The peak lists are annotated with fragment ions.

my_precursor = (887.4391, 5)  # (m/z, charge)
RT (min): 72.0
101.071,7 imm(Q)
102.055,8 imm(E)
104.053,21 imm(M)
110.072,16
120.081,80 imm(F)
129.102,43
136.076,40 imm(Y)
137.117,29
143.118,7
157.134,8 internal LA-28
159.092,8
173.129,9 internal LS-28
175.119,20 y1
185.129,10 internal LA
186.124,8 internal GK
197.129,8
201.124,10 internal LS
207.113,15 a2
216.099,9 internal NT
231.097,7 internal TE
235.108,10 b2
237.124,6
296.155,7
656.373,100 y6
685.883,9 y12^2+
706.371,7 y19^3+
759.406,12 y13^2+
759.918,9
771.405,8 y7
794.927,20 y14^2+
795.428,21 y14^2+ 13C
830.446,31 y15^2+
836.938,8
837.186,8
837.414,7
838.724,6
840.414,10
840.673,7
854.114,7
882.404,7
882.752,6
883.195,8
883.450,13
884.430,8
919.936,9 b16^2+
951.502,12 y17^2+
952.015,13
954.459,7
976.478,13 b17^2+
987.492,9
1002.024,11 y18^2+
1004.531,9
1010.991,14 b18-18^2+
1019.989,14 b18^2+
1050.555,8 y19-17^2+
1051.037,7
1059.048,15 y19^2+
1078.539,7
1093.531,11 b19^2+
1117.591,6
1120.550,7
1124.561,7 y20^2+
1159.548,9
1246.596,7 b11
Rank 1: YAGKDGYNYTLSKTEFLSFMNTELAAFTKNQKDPGVLDR
How sure: 90%
Chemical formula: C199H302N50O63S
Mass error: -2.1 ppm
Protein: Protein S100-A11 (S100A11, P31949)
Location: 24-62
Species: Homo sapiens
Precursor neutral mass: 4432.159 Da

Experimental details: Material from Homo sapiens was analysed. Experimental condition: material: cell lysate; method: SILAC, Q Exactive; silac pair: MCF-10A vs MCF-7. Digestion: trypsin. The fragmentation method was HCD.